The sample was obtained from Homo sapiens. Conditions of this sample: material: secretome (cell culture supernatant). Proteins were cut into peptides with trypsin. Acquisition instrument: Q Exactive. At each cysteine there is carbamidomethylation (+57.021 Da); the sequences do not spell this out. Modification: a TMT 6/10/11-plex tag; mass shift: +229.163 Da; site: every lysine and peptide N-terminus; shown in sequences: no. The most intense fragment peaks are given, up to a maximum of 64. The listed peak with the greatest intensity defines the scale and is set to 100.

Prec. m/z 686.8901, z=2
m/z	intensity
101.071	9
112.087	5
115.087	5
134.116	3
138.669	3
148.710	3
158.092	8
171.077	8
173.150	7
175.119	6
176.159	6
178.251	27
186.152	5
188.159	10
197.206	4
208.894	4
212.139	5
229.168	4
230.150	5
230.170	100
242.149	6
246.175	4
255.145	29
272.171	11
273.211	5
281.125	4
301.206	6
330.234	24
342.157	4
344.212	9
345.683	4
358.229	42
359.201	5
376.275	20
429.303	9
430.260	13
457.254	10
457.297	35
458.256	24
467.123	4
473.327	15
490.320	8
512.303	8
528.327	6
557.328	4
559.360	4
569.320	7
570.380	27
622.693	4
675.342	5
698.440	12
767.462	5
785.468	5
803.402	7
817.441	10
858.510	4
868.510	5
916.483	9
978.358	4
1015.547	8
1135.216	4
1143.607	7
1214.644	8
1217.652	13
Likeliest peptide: QVLQSTQSPR (99%)
Modified residues: only the fixed ones; Chemical formula: C55[13C]4H102N17[15N]O19; Precursor error: -1.2 ppm; Measured neutral mass: 1371.766 Da; Stretches of unproven order: T6-Q7
Peak assignments:
m/z 101.071: immonium Q
m/z 112.087: immonium R-17
m/z 158.092: y1-17
m/z 175.119: y1
m/z 230.170: cleaved tag
m/z 255.145: y2-17
m/z 272.171: y2
m/z 330.234: a1
m/z 358.229: b1
m/z 359.201: y3
m/z 429.303: a2
m/z 457.297: b2
m/z 570.380: b3
m/z 675.342: y6
m/z 698.440: b4
m/z 767.462: b5-18
m/z 785.468: b5
m/z 803.402: y7
m/z 868.510: b6-18
m/z 916.483: y8
m/z 1015.547: y9